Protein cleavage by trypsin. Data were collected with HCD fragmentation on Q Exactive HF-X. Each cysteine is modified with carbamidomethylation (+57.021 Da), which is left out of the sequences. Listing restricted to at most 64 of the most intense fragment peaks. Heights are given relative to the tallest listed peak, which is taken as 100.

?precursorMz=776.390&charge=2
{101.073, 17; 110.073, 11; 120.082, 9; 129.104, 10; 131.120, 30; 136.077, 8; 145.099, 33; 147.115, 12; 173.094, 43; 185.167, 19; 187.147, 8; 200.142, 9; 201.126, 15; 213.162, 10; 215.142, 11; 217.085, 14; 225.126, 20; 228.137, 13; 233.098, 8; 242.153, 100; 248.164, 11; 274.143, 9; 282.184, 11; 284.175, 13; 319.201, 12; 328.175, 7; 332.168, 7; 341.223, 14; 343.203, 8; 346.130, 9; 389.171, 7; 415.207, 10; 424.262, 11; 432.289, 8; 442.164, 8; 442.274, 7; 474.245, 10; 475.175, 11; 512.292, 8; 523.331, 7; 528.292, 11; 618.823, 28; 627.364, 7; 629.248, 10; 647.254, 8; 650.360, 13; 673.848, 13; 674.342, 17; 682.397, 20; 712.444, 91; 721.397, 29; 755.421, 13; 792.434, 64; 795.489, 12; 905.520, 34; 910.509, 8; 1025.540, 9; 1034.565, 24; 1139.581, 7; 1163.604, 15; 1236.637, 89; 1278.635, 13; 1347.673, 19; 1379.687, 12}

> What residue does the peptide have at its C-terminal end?
K = lysine.

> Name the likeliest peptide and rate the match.
#1 TATDEEIAAW(diox)LATK, very likely, 90%

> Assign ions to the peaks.
ion	m/z
y1-H2O	129.10
a2	145.10
y1	147.12
b2	173.09
y2	248.16
b3	274.14
y3	319.20
TDE internal	346.13
b4	389.17
y4	432.29
TDEE internal	475.18
b6-H2O	629.25
b6	647.25
y5	650.36
y6	721.40
y7	792.43
y8	905.52
y9	1034.57
y10	1163.60
y11	1278.64
y12	1379.69

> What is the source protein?
Lipoprotein (RAK27_10515, A0AAW9K2Y8, Carnobacterium maltaromaticum), residues 231 to 244.